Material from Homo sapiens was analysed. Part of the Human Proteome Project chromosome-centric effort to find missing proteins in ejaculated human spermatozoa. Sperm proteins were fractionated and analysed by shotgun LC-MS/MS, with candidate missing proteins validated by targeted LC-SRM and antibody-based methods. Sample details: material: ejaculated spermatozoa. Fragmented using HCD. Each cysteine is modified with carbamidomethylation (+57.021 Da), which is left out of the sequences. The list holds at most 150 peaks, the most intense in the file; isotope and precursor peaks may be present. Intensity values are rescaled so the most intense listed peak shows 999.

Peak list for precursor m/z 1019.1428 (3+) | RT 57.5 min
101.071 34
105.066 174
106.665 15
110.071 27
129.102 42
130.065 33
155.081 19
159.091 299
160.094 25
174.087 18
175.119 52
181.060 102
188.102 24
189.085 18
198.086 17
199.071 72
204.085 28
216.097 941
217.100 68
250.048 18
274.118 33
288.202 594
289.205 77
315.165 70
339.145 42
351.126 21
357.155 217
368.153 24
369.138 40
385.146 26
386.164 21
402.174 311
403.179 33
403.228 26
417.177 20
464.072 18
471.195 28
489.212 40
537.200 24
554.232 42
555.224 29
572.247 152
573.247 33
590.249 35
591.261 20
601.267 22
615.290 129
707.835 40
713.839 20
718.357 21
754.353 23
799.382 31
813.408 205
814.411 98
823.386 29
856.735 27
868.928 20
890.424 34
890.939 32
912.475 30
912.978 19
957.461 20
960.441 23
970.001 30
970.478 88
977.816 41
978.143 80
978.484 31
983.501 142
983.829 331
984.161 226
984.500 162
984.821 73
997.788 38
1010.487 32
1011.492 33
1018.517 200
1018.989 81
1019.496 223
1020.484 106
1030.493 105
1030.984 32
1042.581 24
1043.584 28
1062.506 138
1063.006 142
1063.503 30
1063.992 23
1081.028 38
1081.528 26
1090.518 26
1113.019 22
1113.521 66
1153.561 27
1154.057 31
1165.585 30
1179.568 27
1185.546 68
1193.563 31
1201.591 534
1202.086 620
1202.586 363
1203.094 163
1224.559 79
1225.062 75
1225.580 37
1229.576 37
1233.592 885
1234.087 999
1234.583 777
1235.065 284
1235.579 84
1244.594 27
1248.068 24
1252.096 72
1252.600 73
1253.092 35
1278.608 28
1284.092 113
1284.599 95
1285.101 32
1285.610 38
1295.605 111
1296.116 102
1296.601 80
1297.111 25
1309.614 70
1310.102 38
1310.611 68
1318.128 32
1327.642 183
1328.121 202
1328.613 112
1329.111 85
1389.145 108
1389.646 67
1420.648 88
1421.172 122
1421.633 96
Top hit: SQWSTPGSTPSRWPSPSPTAM[+15.9949]PSPEDLR
Match confidence: near certain
Elemental formula: C132H199N37O45S
Precursor mass error: -2.5 ppm
Share of listed intensity explained: 63%
Bond coverage: 15 of 27
Protein's organism: Homo sapiens
Neutral mass: 3054.407 Da
Order not fixed by the main ion series: S1-Q2, P6-S8, P10-S11, R12-W13, P14-S17, P18-A20, P22-S23, P24-E25
Identified fragments:
m/z 175.119: y1
m/z 288.202: y2
m/z 403.228: y3
m/z 315.165: y5^2+
m/z 813.408: y7
m/z 960.441: y8
m/z 1229.576: y11
m/z 615.290: y11^2+
m/z 799.382: y15^2+
m/z 970.478: y17^2+
m/z 1062.506: y19^2+
m/z 1113.019: y20^2+
m/z 1233.592: y23^2+
m/z 1284.092: y24^2+
m/z 1327.642: y25^2+
m/z 1420.648: y26^2+
m/z 216.097: b2
m/z 402.174: b3
m/z 489.212: b4
m/z 590.249: b5
m/z 1165.585: y11-CH4SO
m/z 1081.028: y20-CH4SO^2+
m/z 1201.591: y23-CH4SO^2+
m/z 1224.559: y23-H2O^2+
m/z 198.086: b2-H2O
m/z 199.071: b2-NH3
m/z 385.146: b3-NH3
m/z 471.195: b4-H2O
m/z 572.247: b5-H2O
m/z 1113.521: b21-NH3^2+
m/z 188.102: a2
m/z 155.081: PG internal
m/z 189.085: ST internal
m/z 274.118: WS internal
m/z 417.177: PTAM[+15.9949] internal
m/z 601.267: PSPTAM[+15.9949] internal
m/z 101.071: Imm-Q
m/z 159.091: Imm-W
m/z 160.094: Imm-W isotope
m/z 217.100: b2 isotope
m/z 289.205: y2 isotope
m/z 403.179: b3 isotope
m/z 573.247: b5-H2O isotope
m/z 814.411: y7 isotope
m/z 1063.006: y19^2+ isotope
m/z 1063.503: y19^2+ 2nd isotope
m/z 1081.528: y20-CH4SO^2+ isotope
m/z 1202.086: y23-CH4SO^2+ isotope
m/z 1202.586: y23-CH4SO^2+ 2nd isotope
m/z 1203.094: y23-CH4SO^2+ 3rd isotope
m/z 1225.062: y23-H2O^2+ isotope
m/z 1234.087: y23^2+ isotope
m/z 1234.583: y23^2+ 2nd isotope
m/z 1284.599: y24^2+ isotope
m/z 1285.101: y24^2+ 2nd isotope
m/z 1285.610: y24^2+ 3rd isotope